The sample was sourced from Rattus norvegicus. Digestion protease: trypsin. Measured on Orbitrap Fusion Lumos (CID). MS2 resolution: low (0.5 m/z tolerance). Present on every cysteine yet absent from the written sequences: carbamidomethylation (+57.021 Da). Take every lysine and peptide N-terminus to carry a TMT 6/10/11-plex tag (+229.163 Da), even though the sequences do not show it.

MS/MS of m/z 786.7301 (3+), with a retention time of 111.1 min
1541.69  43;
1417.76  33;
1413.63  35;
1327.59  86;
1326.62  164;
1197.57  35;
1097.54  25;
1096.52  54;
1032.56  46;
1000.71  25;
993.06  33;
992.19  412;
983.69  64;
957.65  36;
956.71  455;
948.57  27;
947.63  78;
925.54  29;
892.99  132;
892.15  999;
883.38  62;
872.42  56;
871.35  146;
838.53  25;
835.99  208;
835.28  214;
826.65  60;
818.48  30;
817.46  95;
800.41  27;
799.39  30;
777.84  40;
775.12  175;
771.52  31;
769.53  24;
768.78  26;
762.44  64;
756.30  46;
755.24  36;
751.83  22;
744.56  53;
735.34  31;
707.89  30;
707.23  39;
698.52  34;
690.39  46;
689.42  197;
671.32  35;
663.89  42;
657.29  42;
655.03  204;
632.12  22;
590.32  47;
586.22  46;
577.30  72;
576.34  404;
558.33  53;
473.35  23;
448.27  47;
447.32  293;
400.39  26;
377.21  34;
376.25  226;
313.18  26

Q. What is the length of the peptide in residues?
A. 17 residues long.

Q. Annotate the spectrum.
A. 376.25 [y1]; 377.21 [y1 isotope]; 447.32 [y2]; 448.27 [y2 isotope]; 473.35 [y6^2]; 558.33 [y3-H2O]; 576.34 [y3]; 577.30 [y3 isotope]; 590.32 [b9-H2O^2]; 655.03 [b10-H2O^2]; 663.89 [b10^2]; 671.32 [y4-H2O]; 689.42 [y4]; 690.39 [y4 isotope]; 744.56 [y11^2]; 756.30 [b5]; 762.44 [b12-H2O^2]; 771.52 [b12^2]; 799.39 [y5-H2O]; 817.46 [y5]; 818.48 [y5 isotope]; 835.28 [b13^2]; 871.35 [b6]; 872.42 [b6 isotope]; 892.15 [b14^2]; 956.71 [b15^2]; 992.19 [b16^2]; 1032.56 [y7]; 1096.52 [b8]; 1097.54 [b8 isotope]; 1197.57 [b9]; 1326.62 [b10]; 1327.59 [b10 isotope]; 1413.63 [b11]; 1541.69 [b12]

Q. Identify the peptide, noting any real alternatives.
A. GPENEDPQTESQQLEAK
Confidence in the match: 0.99

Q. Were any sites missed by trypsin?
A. It has none.

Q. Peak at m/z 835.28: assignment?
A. The peak at m/z 835.28 is assigned to b13^2, which represents the first 13 residues (GPENEDPQTESQQ), charge 2+.